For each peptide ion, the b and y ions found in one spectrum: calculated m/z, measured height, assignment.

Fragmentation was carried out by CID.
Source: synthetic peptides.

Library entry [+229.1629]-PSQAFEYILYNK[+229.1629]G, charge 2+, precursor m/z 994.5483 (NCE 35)
542.314 14 b3
547.340 29 y3
613.351 29 b4
710.403 71 y4
760.419 14 b5
823.488 100 y5
889.462 43 b6
936.572 29 y6
957.032 57 b12²⁺
1052.525 43 b7
1099.635 29 y7
1165.609 43 b8
1228.677 14 y8
1278.693 29 b9
1375.746 14 y9
1446.783 14 y10

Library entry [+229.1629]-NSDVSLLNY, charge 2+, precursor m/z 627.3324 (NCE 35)
182.081 2 y1
296.124 39 y2
409.208 17 y3
431.245 4 b2
522.292 20 y4
546.272 15 b3
609.324 43 y5
645.341 35 b4
708.393 2 y6
732.373 20 b5
845.457 81 b6
910.452 2 y8
958.541 100 b7
1072.584 9 b8

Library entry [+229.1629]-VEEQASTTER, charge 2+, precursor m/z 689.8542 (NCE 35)
304.162 11 y2
329.239 47 b1
332.667 5 y6²⁺
396.696 5 y7²⁺
405.209 11 y3
458.281 79 b2
506.257 37 y4
525.739 11 y9²⁺
587.324 79 b3
593.289 53 y5
664.326 95 y6
715.382 47 b4
786.419 63 b5
792.385 63 y7
873.452 58 b6
921.427 84 y8
974.499 32 b7
1050.470 95 y9
1075.547 16 b8
1204.589 100 b9

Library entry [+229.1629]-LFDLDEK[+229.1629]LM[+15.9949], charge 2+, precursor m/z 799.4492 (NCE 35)
343.254 14 b1
490.323 11 b2
554.792 2 y7²⁺
605.350 85 b3
636.395 7 y3
660.384 48 b7²⁺
716.926 100 b8²⁺
718.434 9 b4
765.438 28 y4
833.461 57 b5
880.465 5 y5
962.503 15 b6
993.549 40 y6
1108.576 7 y7
1255.644 11 y8
1319.761 1 b7
1432.845 1 b8

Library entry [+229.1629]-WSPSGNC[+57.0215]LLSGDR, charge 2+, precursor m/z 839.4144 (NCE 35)
330.687 6 y6²⁺
416.250 38 b1
434.199 8 y4
503.282 43 b2
547.283 8 y5
588.277 1 y11²⁺
600.334 2 b3
631.793 6 y12²⁺
660.367 8 y6
687.366 8 b4
744.388 8 b5
820.398 10 y7
858.431 11 b6
934.441 5 y8
991.463 12 y9
1018.461 15 b7
1078.495 9 y10
1131.545 17 b8
1175.547 100 y11
1244.630 33 b9
1262.579 79 y12
1331.661 6 b10
1388.683 2 b11
1503.710 46 b12

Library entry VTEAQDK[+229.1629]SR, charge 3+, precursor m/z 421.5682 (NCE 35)
201.123 15 b2
262.151 1 y2
310.208 2 y3²⁺
330.166 1 b3
367.722 5 y4²⁺
401.203 12 b4
431.751 8 y5²⁺
467.269 24 y6²⁺
531.791 100 y7²⁺
582.315 34 y8²⁺